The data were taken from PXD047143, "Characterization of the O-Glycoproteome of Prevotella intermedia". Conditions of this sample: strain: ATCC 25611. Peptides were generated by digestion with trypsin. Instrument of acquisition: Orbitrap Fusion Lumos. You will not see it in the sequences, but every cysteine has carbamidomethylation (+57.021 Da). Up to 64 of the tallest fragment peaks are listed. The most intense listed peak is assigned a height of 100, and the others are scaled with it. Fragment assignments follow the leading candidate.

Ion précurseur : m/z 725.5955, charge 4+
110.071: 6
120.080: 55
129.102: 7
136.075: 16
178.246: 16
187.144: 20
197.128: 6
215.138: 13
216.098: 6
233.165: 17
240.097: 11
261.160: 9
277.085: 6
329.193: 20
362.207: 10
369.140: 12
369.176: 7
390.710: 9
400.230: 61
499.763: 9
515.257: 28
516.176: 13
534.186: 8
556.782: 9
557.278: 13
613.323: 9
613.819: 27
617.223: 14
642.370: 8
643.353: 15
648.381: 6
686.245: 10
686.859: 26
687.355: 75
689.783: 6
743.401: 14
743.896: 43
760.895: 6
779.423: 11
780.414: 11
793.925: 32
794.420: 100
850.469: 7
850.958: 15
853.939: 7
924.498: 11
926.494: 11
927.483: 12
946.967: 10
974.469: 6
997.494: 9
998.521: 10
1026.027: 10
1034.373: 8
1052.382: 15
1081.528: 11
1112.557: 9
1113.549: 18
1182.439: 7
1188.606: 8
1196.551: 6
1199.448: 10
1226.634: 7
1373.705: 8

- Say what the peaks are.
  329.19 y3, 400.23 y4, 515.26 y5, 643.35 y6, 780.41 y7, 390.71 y7++, 927.48 y8, 998.52 y9, 499.76 y9++, 1113.55 y10, 557.28 y10++, 1226.63 y11, 613.82 y11++, 1373.71 y12, 687.36 y12++, 743.90 y13++, 794.42 y14++, 850.96 y15++, 924.50 y16++, 534.19 b4, 1052.38 b9, 1199.45 b10, 240.10 b2-H2O, 369.14 b3-H2O, 516.18 b4-H2O, 617.22 b5-H2O, 1034.37 b9-H2O, 1182.44 b10-NH3, 187.14 int IT-CO, 197.13 int IT-H2O, 215.14 int IT, 216.10 int SQ, 233.17 int FI-CO, 261.16 int FI, 277.09 int EM[+15.9949], 362.21 int FIT, 110.07 imm. H, 120.08 imm. F

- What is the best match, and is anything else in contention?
  * EQEM[+15.9949]TSQSDFITLFIDAFHKN[+0.9840]APGR [0.99]

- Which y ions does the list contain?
  y3, y4, y5, y6, y7, y8, y9, y10, y11, y12, y13, y14, y15 and y16.